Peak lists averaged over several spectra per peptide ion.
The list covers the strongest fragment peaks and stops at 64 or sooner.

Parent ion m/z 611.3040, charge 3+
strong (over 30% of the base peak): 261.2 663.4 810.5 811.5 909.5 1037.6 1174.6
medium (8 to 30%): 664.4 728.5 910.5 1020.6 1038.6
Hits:
- LTNSELHQVFSEWNK [good]
Modifications: none
Chemical formula: C82H122N22O26
Monoisotopic mass: 1830.8901 Da
Residues whose order the peaks leave open: L1-L6, S11-W13, N14-K15
Peak assignments: y2 = 261.2, y5 = 663.4, y5 isotope = 664.4, y6 = 810.5, y6 isotope = 811.5, y7 = 909.5, y7 isotope = 910.5, y8-NH3 = 1020.6, y8 = 1037.6, y8 isotope = 1038.6, y9 = 1174.6

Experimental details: Source species: Zea mays. Which fragmentation method? HCD. Expect fragment mass errors of up to 0.5 m/z.